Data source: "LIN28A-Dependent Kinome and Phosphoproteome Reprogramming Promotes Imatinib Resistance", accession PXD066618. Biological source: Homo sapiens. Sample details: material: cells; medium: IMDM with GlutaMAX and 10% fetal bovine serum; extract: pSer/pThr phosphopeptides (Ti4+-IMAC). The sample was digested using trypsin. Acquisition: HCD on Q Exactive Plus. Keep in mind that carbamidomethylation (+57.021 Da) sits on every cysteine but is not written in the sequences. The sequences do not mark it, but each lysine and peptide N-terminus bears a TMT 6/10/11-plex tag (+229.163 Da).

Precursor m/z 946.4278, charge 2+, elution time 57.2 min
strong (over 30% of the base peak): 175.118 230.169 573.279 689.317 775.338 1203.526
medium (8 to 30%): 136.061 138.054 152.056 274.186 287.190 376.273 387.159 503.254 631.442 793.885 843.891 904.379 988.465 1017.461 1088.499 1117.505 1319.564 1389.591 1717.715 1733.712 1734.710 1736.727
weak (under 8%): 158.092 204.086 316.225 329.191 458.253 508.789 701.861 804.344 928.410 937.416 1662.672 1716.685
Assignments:
158.092  y(1)-NH3
175.118  y(1)
230.169  cleaved tag
287.190  b(1)
387.159  y(4)-NH3
458.253  b(3)
503.254  y(5)
573.279  b(4)
689.317  y(7)
775.338  b(6)
804.344  y(8)
904.379  b(7)
937.416  precursor-H2O(2+)
988.465  y(10)
1017.461  b(8)
1088.499  b(9)
1117.505  y(11)
1203.526  b(10)
1319.564  y(13)
1389.591  b(12)
1717.715  b(16)
Candidate: GGNDSDELAN[Deamidated]GEVGGDR - 99%
Modified residues: deamidation on N10
Chemical formula: C71[13C]4H119N22[15N]O34
Calculated monoisotopic mass: 1890.8394 Da
Precursor mass error: +0.9 ppm
Matched intensity: 69%
Bond coverage: 10 of 16
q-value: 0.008
Measured neutral mass: 1890.841 Da
Order not fixed by the main ion series: G2-N3, S5-D6, G11-E12, V13-D16